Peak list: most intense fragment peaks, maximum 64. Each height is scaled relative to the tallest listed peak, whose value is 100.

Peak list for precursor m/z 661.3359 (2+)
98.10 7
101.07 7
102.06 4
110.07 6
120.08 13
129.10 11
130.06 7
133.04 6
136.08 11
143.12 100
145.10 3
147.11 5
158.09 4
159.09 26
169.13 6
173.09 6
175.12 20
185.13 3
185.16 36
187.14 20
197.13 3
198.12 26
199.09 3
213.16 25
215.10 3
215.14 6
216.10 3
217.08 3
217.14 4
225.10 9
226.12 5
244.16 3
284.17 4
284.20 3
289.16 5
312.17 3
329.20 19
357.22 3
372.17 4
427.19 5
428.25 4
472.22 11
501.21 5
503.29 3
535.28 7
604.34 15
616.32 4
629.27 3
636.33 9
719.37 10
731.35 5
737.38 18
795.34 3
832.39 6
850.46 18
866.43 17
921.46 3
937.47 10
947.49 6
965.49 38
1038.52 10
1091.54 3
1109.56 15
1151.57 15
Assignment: (cam)-LWDLTTGTTTR (prob. 0.85)
Explained intensity: 49%; Bond coverage: 7 of 10; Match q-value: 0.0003; Protein: Small ribosomal subunit protein RACK1 (RACK1, P63244); Residues: 89-99; Order taken from the database: G7-T10
Annotated peaks: y1 175.12 | y5 535.28 | y6 636.33 | y7 737.38 | y8 850.46 | y9 965.49 | y10 1151.57 | b3 472.22 | y1-17 158.09 | y7-18 719.37 | y9-18 947.49 | a1 143.12 | a2 329.20 | LT-28 internal 187.14 | LT-18 internal 197.13 | LT internal 215.14 | W immonium 159.09

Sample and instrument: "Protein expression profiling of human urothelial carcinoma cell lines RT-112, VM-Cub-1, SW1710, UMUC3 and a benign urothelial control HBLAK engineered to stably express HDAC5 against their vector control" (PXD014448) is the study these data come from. The analysed material came from Homo sapiens. The digestion used trypsin. Fragmentation was carried out by HCD, with Q Exactive as the instrument.